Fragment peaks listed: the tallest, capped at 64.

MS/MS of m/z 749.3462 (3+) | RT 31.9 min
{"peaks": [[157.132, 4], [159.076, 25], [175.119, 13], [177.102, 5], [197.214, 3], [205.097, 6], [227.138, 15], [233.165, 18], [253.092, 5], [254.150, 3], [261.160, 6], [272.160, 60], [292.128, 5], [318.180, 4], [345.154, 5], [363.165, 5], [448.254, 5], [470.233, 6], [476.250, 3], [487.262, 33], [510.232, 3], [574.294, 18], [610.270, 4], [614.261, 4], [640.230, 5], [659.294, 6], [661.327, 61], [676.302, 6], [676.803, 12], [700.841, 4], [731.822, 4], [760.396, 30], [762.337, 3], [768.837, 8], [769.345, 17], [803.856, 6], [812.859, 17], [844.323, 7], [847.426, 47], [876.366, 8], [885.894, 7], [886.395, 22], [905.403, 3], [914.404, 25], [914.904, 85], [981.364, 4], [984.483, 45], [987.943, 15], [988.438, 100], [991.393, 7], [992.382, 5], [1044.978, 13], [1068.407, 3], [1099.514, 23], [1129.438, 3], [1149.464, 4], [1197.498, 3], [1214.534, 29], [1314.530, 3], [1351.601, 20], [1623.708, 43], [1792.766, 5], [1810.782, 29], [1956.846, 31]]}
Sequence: SAIFGFSGQHDDHSVSSPSQR
How sure: confident, 99%
Formula: C95H140N30O34; Bonds covered: 16 of 20; Protein match: EDC4-like protein pdc1 beta-propeller domain-containing protein (SMACR_04128, A0A8S8ZG54); Position in protein: 309-329; Precursor neutral mass: 2245.017 Da; Order taken from the database: S1-A2, G8-Q9, P18-Q20
Peak labels:
b2: 159.076
y1: 175.119
int. FG-CO: 177.102
int. FG: 205.097
int. IF-CO: 233.165
int. HD: 253.092
b3-H2O: 254.150
int. IF: 261.160
b3: 272.160
int. GFS: 292.128
int. IFG: 318.180
a5: 448.254
y4-NH3: 470.233
b5: 476.250
y4: 487.262
y5: 574.294
y6: 661.327
y12++: 676.302
y13-NH3++: 731.822
y7: 760.396
y14++: 768.837
y8: 847.426
y16++: 885.894
y17-H2O++: 905.403
y17++: 914.404
y9: 984.483
y18++: 987.943
y10: 1099.514
y11: 1214.534
y12: 1351.601
y15: 1623.708
y17-NH3: 1810.782
y18-H2O: 1956.846

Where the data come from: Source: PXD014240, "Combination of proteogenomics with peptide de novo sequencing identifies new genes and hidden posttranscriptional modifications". Sample origin: Sordaria macrospora. Recorded for this sample: strain: R19027 (wild type); genotype: wild type; genome: PRJNA391581; material: mycelium; time: 7 days; medium: BMM liquid medium; method: trypsin digestion, pH 8. The sample was digested using trypsin.